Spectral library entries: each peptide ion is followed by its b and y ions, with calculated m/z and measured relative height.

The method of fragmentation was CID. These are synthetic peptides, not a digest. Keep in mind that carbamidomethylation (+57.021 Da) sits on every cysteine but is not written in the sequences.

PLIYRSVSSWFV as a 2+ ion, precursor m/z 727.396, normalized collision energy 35
#1 211.144;30 b2
#2 265.155;200 y2
#3 324.228;50 b3
#4 451.234;70 y3
#5 458.766;50 b8²⁺
#6 484.253;10 y8²⁺
#7 487.292;20 b4
#8 502.282;40 b9²⁺
#9 538.266;60 y4
#10 595.322;400 b10²⁺
#11 625.298;80 y5
#12 643.393;150 b5
#13 668.856;1000 b11²⁺
#14 678.869;30 y11²⁺
#15 811.398;50 y7
#16 829.493;470 b7
#17 916.525;310 b8
#18 967.500;70 y8
#19 1003.557;390 b9
#20 1130.563;170 y9
#21 1189.636;770 b10
#22 1243.647;150 y10
#23 1336.705;20 b11
#24 1356.731;20 y11

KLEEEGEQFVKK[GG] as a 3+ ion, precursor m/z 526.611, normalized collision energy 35
#1 242.186;10 b2
#2 244.663;10 y3²⁺
#3 261.156;60 y1
#4 315.161;20 b5²⁺
#5 318.197;50 y4²⁺
#6 371.229;50 b3
#7 382.227;60 y5²⁺
#8 389.251;130 y2
#9 408.193;110 b7²⁺
#10 446.748;20 y6²⁺
#11 472.222;130 b8²⁺
#12 475.259;20 y7²⁺
#13 488.319;1000 y3
#14 500.271;90 b4
#15 539.780;10 y8²⁺
#16 545.756;90 b9²⁺
#17 595.290;40 b10²⁺
#18 604.301;30 y9²⁺
#19 629.314;70 b5
#20 635.388;310 y4
#21 659.338;40 b11²⁺
#22 668.823;40 y10²⁺
#23 686.336;70 b6
#24 725.365;70 y11²⁺
#25 763.446;50 y5
#26 815.378;180 b7
#27 943.437;90 b8
#28 1090.505;10 b9
#29 1189.573;20 b10

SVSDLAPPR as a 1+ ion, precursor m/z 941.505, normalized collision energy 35
#1 369.224;150 y3
#2 440.262;60 y4
#3 553.346;1000 y5
#4 668.373;40 y6
#5 755.405;10 y7

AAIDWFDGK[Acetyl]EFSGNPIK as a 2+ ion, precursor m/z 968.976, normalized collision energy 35
#1 357.250;410 y3
#2 371.193;110 b4
#3 446.232;40 y8²⁺
#4 471.293;170 y4
#5 523.751;40 b9²⁺
#6 528.314;360 y5
#7 531.285;50 y9²⁺
#8 557.272;190 b5
#9 559.796;110 y10²⁺
#10 588.272;30 b10²⁺
#11 615.346;560 y6
#12 617.309;30 y11²⁺
#13 690.843;80 y12²⁺
#14 704.340;210 b6
#15 705.322;100 b12²⁺
#16 733.833;20 b13²⁺
#17 762.414;440 y7
#18 783.883;290 y13²⁺
#19 790.854;80 b14²⁺
#20 819.367;510 b7
#21 839.381;260 b15²⁺
#22 841.396;270 y14²⁺
#23 876.389;210 b8
#24 891.457;740 y8
#25 895.923;270 b16²⁺
#26 897.938;330 y15²⁺
#27 933.457;280 y16²⁺
#28 1046.494;360 b9
#29 1061.563;160 y9
#30 1118.584;920 y10
#31 1175.537;350 b10
#32 1233.611;960 y11
#33 1322.605;270 b11
#34 1380.679;1000 y12
#35 1409.637;330 b12
#36 1466.659;90 b13
#37 1566.759;210 y13
#38 1580.702;680 b14
#39 1677.754;50 b15
#40 1681.786;110 y14
#41 1790.838;270 b16

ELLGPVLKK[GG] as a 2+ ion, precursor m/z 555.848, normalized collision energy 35
#1 243.134;260 b2
#2 261.156;70 y1
#3 349.732;240 y5²⁺
#4 356.218;200 b3
#5 378.242;180 y6²⁺
#6 389.251;240 y2
#7 413.239;90 b4
#8 425.773;50 b8²⁺
#9 434.784;730 y7²⁺
#10 491.326;130 y8²⁺
#11 502.335;370 y3
#12 510.292;60 b5
#13 601.403;90 y4
#14 609.361;80 b6
#15 698.456;720 y5
#16 722.445;320 b7
#17 755.477;1000 y6
#18 850.540;60 b8
#19 868.561;240 y7
#20 981.646;30 y8

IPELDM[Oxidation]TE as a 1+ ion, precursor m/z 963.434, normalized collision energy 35
#1 340.187;240 b3
#2 396.144;30 y3
#3 453.271;150 b4
#4 511.170;50 y4
#5 568.298;660 b5
#6 624.255;220 y5
#7 715.333;500 b6
#8 753.297;100 y6
#9 816.381;620 b7
#10 850.350;1000 y7

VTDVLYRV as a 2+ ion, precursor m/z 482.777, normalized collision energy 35
#1 201.123;310 b2
#2 274.187;170 y2
#3 316.150;200 b3
#4 382.719;130 y6²⁺
#5 415.219;530 b4
#6 424.237;740 b7²⁺
#7 433.243;160 y7²⁺
#8 437.251;810 y3
#9 528.303;420 b5
#10 550.335;830 y4
#11 649.403;240 y5
#12 691.366;100 b6
#13 764.430;1000 y6
#14 847.467;200 b7
#15 865.478;110 y7

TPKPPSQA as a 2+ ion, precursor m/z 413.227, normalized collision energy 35
#1 199.108;122 b2
#2 218.114;56 y2
#3 304.674;78 b6²⁺
#4 305.146;22 y3
#5 314.177;11 y6²⁺
#6 327.203;89 b3
#7 362.703;500 y7²⁺
#8 368.703;1000 b7²⁺
#9 402.198;22 y4
#10 499.251;156 y5
#11 521.308;33 b5
#12 608.340;144 b6
#13 627.346;233 y6
#14 724.399;44 y7
#15 736.399;33 b7

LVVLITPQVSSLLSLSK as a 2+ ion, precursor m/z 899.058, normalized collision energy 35
#1 312.228;80 b3
#2 347.229;10 y3
#3 425.312;160 b4
#4 434.261;60 y4
#5 538.396;190 b5
#6 547.345;30 y5
#7 579.840;20 y11²⁺
#8 630.364;20 y12²⁺
#9 639.444;240 b6
#10 660.429;20 y6
#11 686.906;20 y13²⁺
#12 736.497;10 b7
#13 743.448;100 y14²⁺
#14 747.461;40 y7
#15 792.982;200 y15²⁺
#16 834.493;90 y8
#17 842.516;20 y16²⁺
#18 864.555;10 b8
#19 933.562;30 y9
#20 963.624;40 b9
#21 1050.656;20 b10
#22 1061.620;20 y10
#23 1137.688;20 b11
#24 1158.673;1000 y11
#25 1250.772;20 b12
#26 1259.721;800 y12
#27 1363.856;50 b13
#28 1372.805;220 y13
#29 1450.888;10 b14
#30 1485.889;60 y14
#31 1563.972;20 b15

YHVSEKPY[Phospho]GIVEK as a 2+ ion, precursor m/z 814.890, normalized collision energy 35
#1 276.155;80 y2
#2 301.130;700 b2
#3 372.687;70 b6²⁺
#4 375.224;90 y3
#5 394.683;20 y6²⁺
#6 400.198;710 b3
#7 443.210;20 y7²⁺
#8 487.230;90 b4
#9 488.308;90 y4
#10 507.257;20 y8²⁺
#11 545.329;40 y5
#12 571.778;90 y9²⁺
#13 615.294;100 y10²⁺
#14 616.273;510 b5
#15 627.781;130 b10²⁺
#16 664.828;390 y11²⁺
#17 677.316;180 b11²⁺
#18 733.358;340 y12²⁺
#19 741.837;360 b12²⁺
#20 744.367;420 b6
#21 788.359;290 y6
#22 841.420;30 b7
#23 885.412;890 y7
#24 1013.507;450 y8
#25 1084.450;60 b8
#26 1141.471;40 b9
#27 1142.549;70 y9
#28 1229.581;1000 y10
#29 1254.555;340 b10
#30 1328.650;480 y11
#31 1353.624;460 b11
#32 1465.709;10 y12
#33 1482.667;250 b12

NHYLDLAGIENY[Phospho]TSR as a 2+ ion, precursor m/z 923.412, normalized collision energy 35
#1 363.199;30 y3
#2 414.206;20 b7²⁺
#3 415.172;260 b3
#4 481.703;10 y7²⁺
#5 528.257;120 b4
#6 602.274;40 y10²⁺
#7 606.228;70 y4
#8 620.801;20 b11²⁺
#9 643.283;260 b5
#10 659.787;20 y11²⁺
#11 716.329;20 y12²⁺
#12 720.271;240 y5
#13 742.316;70 b12²⁺
#14 756.367;350 b6
#15 792.840;60 b13²⁺
#16 797.861;70 y13²⁺
#17 827.405;590 b7
#18 836.356;20 b14²⁺
#19 849.314;240 y6
#20 866.391;290 y14²⁺
#21 884.426;270 b8
#22 962.398;180 y7
#23 997.510;320 b9
#24 1019.419;1000 y8
#25 1090.456;610 y9
#26 1126.553;170 b10
#27 1203.541;440 y10
#28 1240.596;50 b11
#29 1318.568;350 y11
#30 1431.652;340 y12
#31 1483.625;50 b12
#32 1584.673;10 b13
#33 1594.715;350 y13
#34 1671.705;40 b14